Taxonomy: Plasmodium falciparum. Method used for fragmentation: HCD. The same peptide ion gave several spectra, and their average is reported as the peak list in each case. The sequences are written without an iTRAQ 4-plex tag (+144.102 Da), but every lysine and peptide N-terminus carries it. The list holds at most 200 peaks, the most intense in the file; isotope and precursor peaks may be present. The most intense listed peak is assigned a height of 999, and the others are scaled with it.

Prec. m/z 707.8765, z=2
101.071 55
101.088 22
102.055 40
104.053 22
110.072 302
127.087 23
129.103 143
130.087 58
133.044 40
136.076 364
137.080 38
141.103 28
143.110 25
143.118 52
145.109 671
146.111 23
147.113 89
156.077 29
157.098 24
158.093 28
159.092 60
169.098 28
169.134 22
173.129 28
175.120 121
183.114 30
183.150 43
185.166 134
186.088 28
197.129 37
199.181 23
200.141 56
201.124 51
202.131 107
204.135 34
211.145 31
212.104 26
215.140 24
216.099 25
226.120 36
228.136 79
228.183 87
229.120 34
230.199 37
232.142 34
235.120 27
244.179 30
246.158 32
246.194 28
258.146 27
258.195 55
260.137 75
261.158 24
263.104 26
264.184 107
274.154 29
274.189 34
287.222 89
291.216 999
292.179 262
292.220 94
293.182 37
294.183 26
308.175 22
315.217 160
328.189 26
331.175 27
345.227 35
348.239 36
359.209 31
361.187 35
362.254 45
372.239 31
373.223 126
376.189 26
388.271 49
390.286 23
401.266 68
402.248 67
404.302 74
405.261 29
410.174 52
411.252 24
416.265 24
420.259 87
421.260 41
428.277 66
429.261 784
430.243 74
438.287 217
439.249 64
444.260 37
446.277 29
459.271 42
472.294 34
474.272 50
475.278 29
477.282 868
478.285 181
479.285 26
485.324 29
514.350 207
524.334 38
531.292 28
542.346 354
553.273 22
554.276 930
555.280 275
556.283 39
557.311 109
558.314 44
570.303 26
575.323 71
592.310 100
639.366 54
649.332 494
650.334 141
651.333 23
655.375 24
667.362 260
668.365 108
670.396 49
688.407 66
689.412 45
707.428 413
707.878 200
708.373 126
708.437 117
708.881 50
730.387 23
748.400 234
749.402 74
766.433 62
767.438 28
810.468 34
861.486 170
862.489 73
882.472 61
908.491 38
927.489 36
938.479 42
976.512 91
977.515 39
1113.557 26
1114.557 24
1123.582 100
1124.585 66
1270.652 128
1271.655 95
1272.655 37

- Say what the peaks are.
  291.22 y1
420.26 y2
477.28 y3
592.31 y4
649.33 y5
748.40 y6
861.49 y7
976.51 y8
1123.58 y9
292.18 b1
439.25 b2
554.28 b3
667.36 b4
766.43 b5
938.48 b7
274.19 y1-NH3
402.25 y2-H2O
459.27 y3-H2O
730.39 y6-H2O
264.18 a1
411.25 a2
639.37 a4
707.88 parent++
129.10 internal VG-CO
157.10 internal VG
201.12 internal DL-CO
229.12 internal DL
263.10 internal FD
328.19 internal DLV
376.19 internal FDL
102.06 E immonium
145.11 whole tag
146.11 whole tag iso1
292.22 y1 iso1
293.18 b1 iso1
421.26 y2 iso1
478.29 y3 iso1
479.29 y3 iso2
555.28 b3 iso1
556.28 b3 iso2
650.33 y5 iso1
651.33 y5 iso2
668.37 b4 iso1
708.37 parent++ iso1
708.88 parent++ iso2
749.40 y6 iso1
767.44 b5 iso1
862.49 y7 iso1
977.52 y8 iso1
1124.59 y9 iso1

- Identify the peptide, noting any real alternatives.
  * FFDLVGDGEK (confidence 0.99)

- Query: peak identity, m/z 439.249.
  mz=439.249; ion=b2; description=the first 2 residues (FF), charge 1+